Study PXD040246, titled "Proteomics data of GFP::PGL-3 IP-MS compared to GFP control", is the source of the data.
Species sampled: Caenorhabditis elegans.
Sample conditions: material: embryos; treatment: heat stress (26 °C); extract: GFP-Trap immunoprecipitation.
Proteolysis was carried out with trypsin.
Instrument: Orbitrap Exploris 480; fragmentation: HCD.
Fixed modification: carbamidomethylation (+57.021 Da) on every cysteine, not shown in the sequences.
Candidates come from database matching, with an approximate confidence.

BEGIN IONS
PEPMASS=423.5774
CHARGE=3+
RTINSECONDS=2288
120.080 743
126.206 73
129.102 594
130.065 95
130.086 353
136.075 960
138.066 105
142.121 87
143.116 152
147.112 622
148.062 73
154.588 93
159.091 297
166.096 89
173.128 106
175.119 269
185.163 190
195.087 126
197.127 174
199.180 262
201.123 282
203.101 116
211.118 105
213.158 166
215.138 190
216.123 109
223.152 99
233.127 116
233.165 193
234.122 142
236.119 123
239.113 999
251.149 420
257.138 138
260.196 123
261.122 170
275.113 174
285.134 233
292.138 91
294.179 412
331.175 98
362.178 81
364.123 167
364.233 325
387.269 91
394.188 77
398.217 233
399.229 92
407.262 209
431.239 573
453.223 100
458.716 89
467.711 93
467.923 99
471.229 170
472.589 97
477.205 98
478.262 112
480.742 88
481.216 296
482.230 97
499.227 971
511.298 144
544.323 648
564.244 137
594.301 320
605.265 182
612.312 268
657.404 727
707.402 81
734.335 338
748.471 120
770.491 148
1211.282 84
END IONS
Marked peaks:
imm F 120.080
y1-H2O 129.102
y1-NH3 130.086
imm Y 136.075
y1 147.112
a2 211.118
y3++ 216.123
LH-CO internal 223.152
PY-CO internal 233.127
b2 239.113
LH internal 251.149
HF-CO internal 257.138
PY internal 261.122
HF internal 285.134
y2 294.179
LLH internal 364.233
LHF internal 398.217
y3 431.239
a4 471.229
b4-H2O 481.216
b4 499.227
LLHF internal 511.298
y4 544.323
b5-H2O 594.301
b5 612.312
y5 657.404
y6 770.491
Proposed peptide: HTPYILLHFK - high
Theoretical neutral mass: 1267.7077 Da; Mass error: +2.1 ppm; Intensity explained: 63%; Cleavages seen: 7 of 9; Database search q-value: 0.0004; Order not shown by the fragments: H1-T2, P3-Y4